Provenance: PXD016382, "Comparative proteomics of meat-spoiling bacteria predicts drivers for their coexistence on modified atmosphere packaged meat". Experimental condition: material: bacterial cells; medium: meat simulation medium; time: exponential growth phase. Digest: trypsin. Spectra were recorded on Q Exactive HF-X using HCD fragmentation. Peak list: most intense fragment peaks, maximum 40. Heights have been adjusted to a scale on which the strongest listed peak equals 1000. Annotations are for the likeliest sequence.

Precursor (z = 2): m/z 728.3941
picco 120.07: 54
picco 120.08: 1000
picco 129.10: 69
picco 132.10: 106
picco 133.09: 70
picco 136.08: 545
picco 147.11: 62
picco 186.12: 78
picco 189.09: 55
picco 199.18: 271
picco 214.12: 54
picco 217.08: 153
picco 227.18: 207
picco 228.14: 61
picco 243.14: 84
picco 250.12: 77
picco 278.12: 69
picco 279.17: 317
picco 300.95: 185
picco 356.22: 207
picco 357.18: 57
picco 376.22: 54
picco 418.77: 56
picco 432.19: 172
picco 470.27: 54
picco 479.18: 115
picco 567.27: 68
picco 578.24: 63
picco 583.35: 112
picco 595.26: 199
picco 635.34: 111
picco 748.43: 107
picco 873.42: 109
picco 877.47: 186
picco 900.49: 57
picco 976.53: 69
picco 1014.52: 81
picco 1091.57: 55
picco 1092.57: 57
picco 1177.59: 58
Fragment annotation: 132.10 = y1 +I; 279.17 = y2 +F; 873.42 = y7; 227.18 = b2 +II; 356.22 = b3 +E; 583.35 = b5 +LN; 900.49 = b8 +PGY; 1014.52 = b9 +N; 1177.59 = b10 +Y; 199.18 = a2; 228.14 = int(LN); 243.14 = int(IE); 250.12 = int(YN-CO); 278.12 = int(YN); 357.18 = int(ELN); 432.19 = int(NPGY); 470.27 = int(IELN); 595.26 = int(PGYNY); 120.08 = immonium F; 136.08 = immonium Y
Match: IIELNPGYNYFI
P(correct): 90%
Monoisotopic mass: 1454.7446 Da
Precursor error: +20.0 ppm
Matched intensity: 69%
Cleavages seen: 7 of 11
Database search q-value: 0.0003